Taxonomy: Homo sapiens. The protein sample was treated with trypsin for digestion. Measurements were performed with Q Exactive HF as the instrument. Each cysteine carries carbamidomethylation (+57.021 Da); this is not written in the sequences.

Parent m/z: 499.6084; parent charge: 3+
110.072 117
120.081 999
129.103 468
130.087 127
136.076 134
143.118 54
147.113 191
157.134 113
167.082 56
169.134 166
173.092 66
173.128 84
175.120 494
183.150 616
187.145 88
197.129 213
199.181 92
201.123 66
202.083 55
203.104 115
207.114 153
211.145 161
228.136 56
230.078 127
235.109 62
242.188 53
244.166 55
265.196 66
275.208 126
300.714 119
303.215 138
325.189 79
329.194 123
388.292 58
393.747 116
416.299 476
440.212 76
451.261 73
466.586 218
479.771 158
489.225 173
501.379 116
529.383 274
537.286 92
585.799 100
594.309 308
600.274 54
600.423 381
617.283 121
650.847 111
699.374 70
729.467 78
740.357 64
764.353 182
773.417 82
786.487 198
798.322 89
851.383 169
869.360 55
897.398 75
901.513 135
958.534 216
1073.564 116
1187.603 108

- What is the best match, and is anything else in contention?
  {"VPINDGN[Deamidated]GEAILKR": 0.99}

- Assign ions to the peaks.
  169.134: a2, 175.120: y1, 183.150: int. PI-CO, 197.129: b2, 202.083: int. ND-CO, 211.145: int. PI, 228.136: int. IN, 230.078: int. ND, 242.188: int. LK, 265.196: y4^2+, 300.714: y5^2+, 303.215: y2, 325.189: int. PIN, 393.747: y7^2+, 416.299: y3, 451.261: y8^2+, 466.586: y13^3+, 479.771: y9^2+, 529.383: y4, 537.286: y10^2+, 585.799: y11-NH3^2+, 594.309: y11^2+, 600.423: y5, 650.847: y12^2+, 699.374: y13^2+, 729.467: y6, 786.487: y7, 897.398: b9, 901.513: y8, 958.534: y9, 1073.564: y10, 1187.603: y11